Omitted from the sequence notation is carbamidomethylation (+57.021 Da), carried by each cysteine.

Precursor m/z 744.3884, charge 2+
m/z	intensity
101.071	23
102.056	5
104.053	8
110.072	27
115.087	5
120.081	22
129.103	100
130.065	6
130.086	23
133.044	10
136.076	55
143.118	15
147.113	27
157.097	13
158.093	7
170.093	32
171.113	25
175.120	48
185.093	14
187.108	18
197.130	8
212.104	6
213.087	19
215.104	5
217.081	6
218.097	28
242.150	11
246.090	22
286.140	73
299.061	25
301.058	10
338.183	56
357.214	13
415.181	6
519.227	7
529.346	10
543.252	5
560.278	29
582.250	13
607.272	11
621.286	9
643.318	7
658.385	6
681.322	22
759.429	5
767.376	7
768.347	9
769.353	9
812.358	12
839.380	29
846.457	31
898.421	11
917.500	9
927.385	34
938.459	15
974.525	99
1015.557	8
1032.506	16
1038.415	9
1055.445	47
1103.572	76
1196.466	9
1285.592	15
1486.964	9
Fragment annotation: 175.120 [y1 +R], 529.346 [y5], 658.385 [y6 +E], 759.429 [y7 +T], 846.457 [y8 +S], 917.500 [y9 +A], 974.525 [y10 +G], 1103.572 [y11 +E], 171.113 [b2 +VA], 286.140 [b3 +D], 158.093 [y1-NH3], 143.118 [a2], 242.150 [int. GLA], 415.181 [int. ADVE], 102.056 [imm E]
Peptide matches:
  VADVEGASTEGLALR | 99%
Modifications: none | Calculated mass: 1486.7627 Da | Error: -0.3 ppm | Matched intensity: 32% | Backbone bonds with an ion: 10 of 14 | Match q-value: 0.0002 | Organism: Trypanosoma brucei | Observed mass: 1486.762 Da | Residues the ladder does not order: V1-A2, G11-L14

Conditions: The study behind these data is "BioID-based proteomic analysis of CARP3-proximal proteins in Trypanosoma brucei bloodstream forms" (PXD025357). Sample organism: Trypanosoma brucei. The sample: material: cells; time: bloodstream form. Digested with trypsin. Instrument | Q Exactive. The software merged each recognised isotope cluster into one peak at charge 1.